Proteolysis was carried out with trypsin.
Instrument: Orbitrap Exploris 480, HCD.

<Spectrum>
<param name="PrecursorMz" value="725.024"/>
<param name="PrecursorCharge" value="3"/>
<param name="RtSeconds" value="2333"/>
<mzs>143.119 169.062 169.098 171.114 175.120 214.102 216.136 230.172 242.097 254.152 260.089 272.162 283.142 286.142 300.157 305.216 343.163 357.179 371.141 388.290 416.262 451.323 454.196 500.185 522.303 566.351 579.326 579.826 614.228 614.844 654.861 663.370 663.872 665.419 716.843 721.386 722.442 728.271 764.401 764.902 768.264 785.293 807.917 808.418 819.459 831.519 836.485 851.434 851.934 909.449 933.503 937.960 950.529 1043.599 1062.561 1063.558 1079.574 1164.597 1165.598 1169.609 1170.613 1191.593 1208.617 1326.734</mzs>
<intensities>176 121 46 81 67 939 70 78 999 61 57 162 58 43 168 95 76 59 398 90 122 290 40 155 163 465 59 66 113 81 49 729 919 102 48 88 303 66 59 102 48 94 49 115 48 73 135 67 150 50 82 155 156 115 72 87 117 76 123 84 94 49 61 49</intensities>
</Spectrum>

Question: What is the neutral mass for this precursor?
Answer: A neutral mass of 2172.050 Da follows from (m/z − 1.00728) × 3.

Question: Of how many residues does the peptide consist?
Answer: 18 amino acid residues.

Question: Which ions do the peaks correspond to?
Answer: 175.12 -> y1; 831.52 -> y4; 416.26 -> y4²⁺; 1043.60 -> y6; 522.30 -> y6²⁺; 579.33 -> y7²⁺; 614.84 -> y8²⁺; 663.37 -> y9²⁺; 764.40 -> y11²⁺; 807.92 -> y12²⁺; 851.43 -> y13²⁺; 300.16 -> b3; 357.18 -> b4; 654.86 -> y9-NH3²⁺; 169.06 -> b2-H2O; 454.20 -> b5-H2O; 272.16 -> a3; 260.09 -> int. GDS; 283.14 -> int. PAN; 286.14 -> int. LGD; 343.16 -> int. GLGD; 305.22 -> intact tag; 579.83 -> y7²⁺ iso1; 663.87 -> y9²⁺ iso1; 764.90 -> y11²⁺ iso1

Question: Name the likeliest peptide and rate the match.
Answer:
#1 [Acetyl]-SGLGDSSSDPANPDSHK[TMTpro]R (confidence 99%)

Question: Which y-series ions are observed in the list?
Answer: y1, y4, y6, y7, y8, y9, y11, y12 and y13.

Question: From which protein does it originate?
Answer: Nuclear receptor coactivator 1 (Ncoa1, P70365), residues 2 to 19.